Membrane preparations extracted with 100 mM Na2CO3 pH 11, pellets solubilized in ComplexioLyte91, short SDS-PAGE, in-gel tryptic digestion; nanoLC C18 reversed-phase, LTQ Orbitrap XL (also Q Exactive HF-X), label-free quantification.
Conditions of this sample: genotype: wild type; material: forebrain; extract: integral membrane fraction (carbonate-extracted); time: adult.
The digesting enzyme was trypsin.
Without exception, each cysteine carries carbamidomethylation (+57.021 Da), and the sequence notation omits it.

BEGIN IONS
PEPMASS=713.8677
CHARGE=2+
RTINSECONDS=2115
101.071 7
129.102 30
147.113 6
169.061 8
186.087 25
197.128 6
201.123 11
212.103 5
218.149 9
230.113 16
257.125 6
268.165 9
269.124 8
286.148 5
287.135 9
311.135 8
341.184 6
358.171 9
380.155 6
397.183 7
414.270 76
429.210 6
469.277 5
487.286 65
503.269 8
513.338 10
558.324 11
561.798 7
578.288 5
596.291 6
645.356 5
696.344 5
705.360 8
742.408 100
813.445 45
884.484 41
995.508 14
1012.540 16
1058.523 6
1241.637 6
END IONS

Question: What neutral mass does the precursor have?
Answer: In daltons, 1425.721, from (m/z − 1.00728) × 2.

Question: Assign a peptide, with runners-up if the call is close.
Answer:
#1 GQTQQAAPSAPGSVK [high, 99%]

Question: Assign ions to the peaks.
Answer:
immonium Q: 101.071
y1-H2O+: 129.102
y1+: 147.113
b2-NH3+: 169.061
b2+: 186.087
QT-H2O internal: 212.103
QT internal: 230.113
QQ internal: 257.125
b3-H2O+: 269.124
b3+: 287.135
PGSV internal: 341.184
QTQ internal: 358.171
b4-H2O+: 397.183
TQQA internal: 429.210
y5-H2O+: 469.277
y5+: 487.286
y6+: 558.324
y12-H2O++: 561.798
y7+: 645.356
parent-NH3++: 705.360
y8+: 742.408
y9+: 813.445
y10+: 884.484
y11-NH3+: 995.508
y11+: 1012.540
y13+: 1241.637

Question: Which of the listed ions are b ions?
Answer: b2 and b3.